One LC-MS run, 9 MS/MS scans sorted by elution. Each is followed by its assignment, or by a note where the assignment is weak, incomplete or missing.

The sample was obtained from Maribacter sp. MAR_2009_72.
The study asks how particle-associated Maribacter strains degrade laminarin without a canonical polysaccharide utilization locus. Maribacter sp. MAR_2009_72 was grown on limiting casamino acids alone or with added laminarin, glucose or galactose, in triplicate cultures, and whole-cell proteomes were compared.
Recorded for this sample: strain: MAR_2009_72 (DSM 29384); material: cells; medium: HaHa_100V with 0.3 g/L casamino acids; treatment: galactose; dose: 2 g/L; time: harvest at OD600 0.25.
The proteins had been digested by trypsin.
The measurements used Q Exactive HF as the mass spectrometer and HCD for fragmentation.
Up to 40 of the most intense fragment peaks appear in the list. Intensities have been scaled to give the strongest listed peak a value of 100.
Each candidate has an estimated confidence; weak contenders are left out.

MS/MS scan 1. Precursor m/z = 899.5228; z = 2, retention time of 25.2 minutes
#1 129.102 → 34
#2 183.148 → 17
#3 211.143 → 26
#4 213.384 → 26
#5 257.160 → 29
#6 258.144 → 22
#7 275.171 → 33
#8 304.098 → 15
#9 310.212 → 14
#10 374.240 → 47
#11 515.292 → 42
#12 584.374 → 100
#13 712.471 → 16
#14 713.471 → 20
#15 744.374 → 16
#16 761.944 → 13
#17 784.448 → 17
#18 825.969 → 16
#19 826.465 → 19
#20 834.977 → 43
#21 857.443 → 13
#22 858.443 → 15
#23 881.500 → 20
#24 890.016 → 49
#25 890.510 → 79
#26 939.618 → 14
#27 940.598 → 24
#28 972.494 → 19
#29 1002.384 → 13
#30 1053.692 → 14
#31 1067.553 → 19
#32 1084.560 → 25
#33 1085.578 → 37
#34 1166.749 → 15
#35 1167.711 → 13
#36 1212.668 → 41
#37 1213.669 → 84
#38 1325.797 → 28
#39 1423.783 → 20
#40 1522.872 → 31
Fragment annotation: 584.374 y5 | 1213.669 b11 | 890.510 prec-NH3++ | 890.016 prec-H2O++ | 374.240 y3 | 834.977 y15++ | 1085.578 b10 | 129.102 y1-H2O | 275.171 y2 | 1522.872 b14 | 1325.797 y12 | 940.598 y8 | 258.144 y2-NH3 | 1423.783 b13 | 713.471 y6 isotope | 1067.553 b10-H2O | 826.465 y15-NH3++ | 972.494 b9 | 784.448 y14++ | 744.374 b7 | 712.471 y6 | 825.969 b15++ | 858.443 b8 isotope | 310.212 PIV internal | 1053.692 y9 | 1167.711 y10 | 761.944 b14++ | 857.443 b8
Potential peptides:
1) KTNQGTNIN(deam)LKPIVQK picked at isotope +1 (leaning)
2) KTNQGTN(deam)INLKPIVQK picked at isotope +1 (doubtful)

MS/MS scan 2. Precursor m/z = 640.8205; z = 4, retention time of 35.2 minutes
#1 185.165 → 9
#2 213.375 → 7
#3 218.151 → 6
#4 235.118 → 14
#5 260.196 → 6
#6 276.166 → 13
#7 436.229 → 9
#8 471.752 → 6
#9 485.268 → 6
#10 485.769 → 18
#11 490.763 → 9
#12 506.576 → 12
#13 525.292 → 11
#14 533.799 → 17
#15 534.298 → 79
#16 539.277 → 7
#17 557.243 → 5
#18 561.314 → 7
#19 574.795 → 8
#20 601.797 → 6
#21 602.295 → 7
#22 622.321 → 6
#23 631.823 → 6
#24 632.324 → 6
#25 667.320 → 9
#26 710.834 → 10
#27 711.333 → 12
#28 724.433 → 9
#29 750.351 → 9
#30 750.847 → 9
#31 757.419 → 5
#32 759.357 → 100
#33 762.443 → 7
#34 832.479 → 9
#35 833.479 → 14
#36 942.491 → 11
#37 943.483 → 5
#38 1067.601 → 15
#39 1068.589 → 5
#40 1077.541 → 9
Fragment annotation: 759.357 y15++ | 276.166 y2 | 711.333 y14++ isotope | 506.576 y15+++ | 942.491 b9 | 710.834 y14++ | 750.847 y15-NH3++ | 667.320 y13++ | 750.351 y15-H2O++ | 1077.541 b22++ | 436.229 b8++ | 602.295 y12++ isotope | 601.797 y12++ | 471.752 b9++ | 757.419 b7
Potential peptides:
1) ITKEDAVNAVPSMGTPTGGNRGETR picked at isotope +2 (fairly confident)

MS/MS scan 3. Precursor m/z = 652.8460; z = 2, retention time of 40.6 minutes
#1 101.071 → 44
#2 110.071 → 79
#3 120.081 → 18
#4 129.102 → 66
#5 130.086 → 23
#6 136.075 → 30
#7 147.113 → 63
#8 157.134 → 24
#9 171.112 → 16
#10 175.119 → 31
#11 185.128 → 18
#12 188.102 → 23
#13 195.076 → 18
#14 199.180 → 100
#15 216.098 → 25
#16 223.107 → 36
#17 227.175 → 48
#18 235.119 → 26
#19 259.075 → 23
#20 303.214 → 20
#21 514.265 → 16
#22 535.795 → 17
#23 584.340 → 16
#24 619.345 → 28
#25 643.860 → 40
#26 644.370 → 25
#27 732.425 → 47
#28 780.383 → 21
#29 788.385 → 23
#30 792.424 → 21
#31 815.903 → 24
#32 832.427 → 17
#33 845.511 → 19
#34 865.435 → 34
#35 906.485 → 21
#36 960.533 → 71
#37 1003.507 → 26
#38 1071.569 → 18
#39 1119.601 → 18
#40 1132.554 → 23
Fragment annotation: 960.533 y9 | 129.102 y1-H2O | 147.113 y1 | 732.425 y7 | 101.071 imm. Q | 619.345 y6 | 216.098 b2 | 188.102 a2 | 130.086 y1-NH3 | 845.511 y8 | 1071.569 y10-NH3 | 535.795 y10-H2O++
Potential peptides:
1) NTQDLLNSATVK picked at isotope +1 (confident)

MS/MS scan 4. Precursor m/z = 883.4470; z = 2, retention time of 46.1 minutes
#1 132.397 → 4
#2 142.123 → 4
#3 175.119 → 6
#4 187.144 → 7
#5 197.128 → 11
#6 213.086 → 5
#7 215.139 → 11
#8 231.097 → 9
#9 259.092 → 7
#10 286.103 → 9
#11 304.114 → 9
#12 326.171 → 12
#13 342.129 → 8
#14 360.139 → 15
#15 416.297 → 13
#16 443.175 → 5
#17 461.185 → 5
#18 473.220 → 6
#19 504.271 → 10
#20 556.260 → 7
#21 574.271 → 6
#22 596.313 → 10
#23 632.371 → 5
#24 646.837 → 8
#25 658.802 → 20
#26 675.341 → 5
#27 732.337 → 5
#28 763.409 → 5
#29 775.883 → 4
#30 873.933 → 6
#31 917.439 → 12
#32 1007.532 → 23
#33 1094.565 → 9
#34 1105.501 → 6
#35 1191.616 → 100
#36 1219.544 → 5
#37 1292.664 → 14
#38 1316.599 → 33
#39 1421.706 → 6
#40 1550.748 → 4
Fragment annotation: 1191.616 y10 | 1007.532 y8 | 360.139 TEE internal | 1292.664 y11 | 416.297 y3 | 326.171 b3-H2O | 197.128 b2-H2O | 215.139 b2 | 504.271 y8++ | 596.313 y10++ | 1094.565 y9 | 231.097 TE internal | 342.129 TEE-H2O internal | 646.837 y11++ | 187.144 a2 | 556.260 b5-H2O | 259.092 EE internal | 1421.706 y12 | 175.119 y1 | 473.220 b4 | 574.271 b5 | 873.933 prec-H2O++ | 461.185 TEET internal | 763.409 y6 | 632.371 y5 | 213.086 TE-H2O internal | 775.883 y13++ | 1550.748 y13
Potential peptides:
1) LTEETPSPFMTDKLR picked at isotope +1 (confident)

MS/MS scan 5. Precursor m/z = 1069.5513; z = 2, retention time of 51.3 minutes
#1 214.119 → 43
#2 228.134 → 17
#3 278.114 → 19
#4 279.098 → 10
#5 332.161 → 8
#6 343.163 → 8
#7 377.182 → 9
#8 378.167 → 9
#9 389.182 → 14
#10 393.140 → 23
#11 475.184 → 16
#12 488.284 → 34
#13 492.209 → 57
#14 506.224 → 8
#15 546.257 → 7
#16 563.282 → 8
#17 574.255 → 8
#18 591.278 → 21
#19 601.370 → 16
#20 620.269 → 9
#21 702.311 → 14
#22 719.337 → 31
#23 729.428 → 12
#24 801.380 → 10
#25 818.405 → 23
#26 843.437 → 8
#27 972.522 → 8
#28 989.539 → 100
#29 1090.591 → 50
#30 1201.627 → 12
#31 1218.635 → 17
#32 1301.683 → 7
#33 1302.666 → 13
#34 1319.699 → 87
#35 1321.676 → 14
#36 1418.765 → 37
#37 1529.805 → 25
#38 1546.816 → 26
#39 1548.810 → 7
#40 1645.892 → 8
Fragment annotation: 989.539 y8 | 1319.699 y11 | 492.209 b4 | 1090.591 y9 | 214.119 b2 | 1418.765 y12 | 488.284 y4 | 719.337 b6 | 1546.816 y13 | 1529.805 y13-NH3 | 818.405 b7 | 393.140 NYD internal | 591.278 b5 | 278.114 NY internal | 228.134 VQ internal | 475.184 b4-NH3 | 601.370 y5 | 389.182 PYQ internal | 702.311 b6-NH3 | 1302.666 y11-NH3 | 1201.627 y10-NH3 | 729.428 y6 | 801.380 b7-NH3 | 279.098 YD internal | 377.182 b3 | 378.167 YDV internal | 574.255 b5-NH3 | 563.282 a5 | 343.163 DVQ internal | 1645.892 y14 | 506.224 YDVQ internal | 972.522 y8-NH3 | 1301.683 y11-H2O
Potential peptides:
1) VNYDVQVTQTPYQINNIK picked at isotope +1 (confident)

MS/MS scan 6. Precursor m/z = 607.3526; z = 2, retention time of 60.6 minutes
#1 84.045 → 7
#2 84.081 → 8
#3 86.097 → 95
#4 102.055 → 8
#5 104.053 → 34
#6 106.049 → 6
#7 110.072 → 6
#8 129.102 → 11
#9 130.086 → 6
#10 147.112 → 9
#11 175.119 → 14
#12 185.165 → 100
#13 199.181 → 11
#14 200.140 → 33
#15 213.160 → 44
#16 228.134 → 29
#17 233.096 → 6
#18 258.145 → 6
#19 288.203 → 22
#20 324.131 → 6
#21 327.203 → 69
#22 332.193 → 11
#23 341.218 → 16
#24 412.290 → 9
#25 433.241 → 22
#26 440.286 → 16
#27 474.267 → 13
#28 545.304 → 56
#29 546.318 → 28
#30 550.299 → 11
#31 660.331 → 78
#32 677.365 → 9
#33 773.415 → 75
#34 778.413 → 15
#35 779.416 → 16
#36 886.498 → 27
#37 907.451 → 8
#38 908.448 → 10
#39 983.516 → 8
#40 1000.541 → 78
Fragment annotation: 185.165 a2 | 86.097 imm. L/I | 1000.541 y9 | 660.331 y6 | 773.415 y7 | 327.203 b3 | 545.304 y5 | 213.160 b2 | 200.140 IN-CO internal | 228.134 IN internal | 886.498 y8 | 288.203 y2 | 341.218 INL internal | 440.286 b4 | 175.119 y1 | 474.267 y4 | 412.290 a4 | 102.055 imm. E | 983.516 y9-NH3 | 84.045 imm. E-H2O
Potential peptides:
1) VINLLDAGELR picked at isotope +1 (confident)

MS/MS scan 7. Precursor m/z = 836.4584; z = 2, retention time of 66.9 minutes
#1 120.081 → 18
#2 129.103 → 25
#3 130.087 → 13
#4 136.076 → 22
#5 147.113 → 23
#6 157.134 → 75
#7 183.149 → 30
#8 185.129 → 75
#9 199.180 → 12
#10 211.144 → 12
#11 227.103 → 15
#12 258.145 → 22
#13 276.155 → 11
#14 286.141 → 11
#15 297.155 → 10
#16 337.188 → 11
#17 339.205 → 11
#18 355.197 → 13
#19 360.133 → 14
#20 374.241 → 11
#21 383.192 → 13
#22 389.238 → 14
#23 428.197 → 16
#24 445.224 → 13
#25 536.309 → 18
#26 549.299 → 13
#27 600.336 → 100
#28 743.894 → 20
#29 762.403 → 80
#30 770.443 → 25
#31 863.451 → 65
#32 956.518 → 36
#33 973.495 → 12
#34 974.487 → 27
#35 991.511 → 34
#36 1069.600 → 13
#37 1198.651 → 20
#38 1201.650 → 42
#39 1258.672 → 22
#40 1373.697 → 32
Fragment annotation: 762.403 y6 | 185.129 b2 | 157.134 a2 | 863.451 y7 | 1201.650 y10 | 991.511 y8 | 1373.697 y12 | 183.149 PI-CO internal | 974.487 y8-NH3 | 129.103 y1-H2O | 147.113 y1 | 258.145 y2-H2O | 1258.672 y11 | 743.894 y13++ | 536.309 y4 | 120.081 imm. F | 227.103 PE internal | 389.238 y3 | 130.087 y1-NH3 | 383.192 LN(deam)GP internal | 549.299 b6-H2O | 973.495 y8-H2O | 211.144 PI internal | 276.155 y2 | 286.141 LN(deam)G internal | 339.205 PIQ internal
Potential peptides:
1) ALLN(deam)GPIQTPEFLEK picked at isotope +1 (fairly confident)

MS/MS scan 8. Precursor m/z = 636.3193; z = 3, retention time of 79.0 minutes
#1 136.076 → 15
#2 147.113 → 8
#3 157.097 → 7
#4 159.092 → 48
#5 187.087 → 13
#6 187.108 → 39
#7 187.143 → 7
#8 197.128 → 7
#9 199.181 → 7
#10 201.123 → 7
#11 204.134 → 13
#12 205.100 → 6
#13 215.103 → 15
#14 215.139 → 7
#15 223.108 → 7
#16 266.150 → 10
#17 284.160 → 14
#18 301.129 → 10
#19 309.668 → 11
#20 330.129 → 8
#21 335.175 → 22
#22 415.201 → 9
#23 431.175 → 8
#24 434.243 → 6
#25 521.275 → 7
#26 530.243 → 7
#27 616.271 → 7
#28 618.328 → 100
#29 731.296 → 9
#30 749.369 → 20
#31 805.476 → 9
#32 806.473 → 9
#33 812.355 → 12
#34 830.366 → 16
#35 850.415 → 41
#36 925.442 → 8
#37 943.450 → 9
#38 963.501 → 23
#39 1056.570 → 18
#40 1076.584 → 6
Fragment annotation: 618.328 y6 | 159.092 imm. W | 850.415 y8 | 187.108 y2-NH3 | 963.501 y9 | 335.175 y3 | 749.369 y7 | 830.366 b8 | 215.103 DV internal | 284.160 PSV internal | 204.134 y2 | 812.355 b8-H2O | 309.668 y6++ | 301.129 b3 | 266.150 PSV-H2O internal | 943.450 b9 | 731.296 b7 | 415.201 MPSV internal | 330.129 DVD internal | 431.175 TDVD internal | 925.442 b9-H2O | 147.113 y1 | 521.275 y5 | 197.128 IT-H2O internal | 187.143 IT-CO internal | 215.139 IT internal | 616.271 b6 | 1076.584 y10 | 434.243 y4
Potential peptides:
1) GGWTDVDVIITMPSVMGK picked at isotope +1 (confident)

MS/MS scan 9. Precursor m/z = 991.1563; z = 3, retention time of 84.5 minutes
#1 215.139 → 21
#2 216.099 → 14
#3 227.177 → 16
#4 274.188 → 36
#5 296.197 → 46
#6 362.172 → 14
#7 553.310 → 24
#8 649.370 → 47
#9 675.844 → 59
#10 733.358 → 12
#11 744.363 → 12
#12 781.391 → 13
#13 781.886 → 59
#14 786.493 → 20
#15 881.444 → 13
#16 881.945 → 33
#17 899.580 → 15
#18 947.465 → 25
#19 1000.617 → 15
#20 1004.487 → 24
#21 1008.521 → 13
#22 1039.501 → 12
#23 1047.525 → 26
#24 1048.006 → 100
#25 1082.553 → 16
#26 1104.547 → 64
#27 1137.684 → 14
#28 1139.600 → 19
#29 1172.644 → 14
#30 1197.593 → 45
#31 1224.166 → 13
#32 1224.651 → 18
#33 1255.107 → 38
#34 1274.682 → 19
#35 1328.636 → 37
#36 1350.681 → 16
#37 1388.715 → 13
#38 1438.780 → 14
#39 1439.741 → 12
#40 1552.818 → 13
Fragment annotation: 1048.006 y18++ | 1104.547 y19++ | 675.844 y11++ | 781.886 y13++ | 649.370 y5 | 296.197 b3-H2O | 1197.593 y20++ | 1255.107 y21++ | 1328.636 y22++ | 274.188 y2 | 881.945 y15++ | 947.465 y16++ | 1004.487 y17++ | 215.139 b2 | 1350.681 y11 | 362.172 VFD internal | 1008.521 y8 | 1039.501 y18-NH3++ | 733.358 y12++
Potential peptides:
1) LTVFDWLSNMSLPN(deam)GERPFDFVEVR picked at isotope +2 (fairly confident)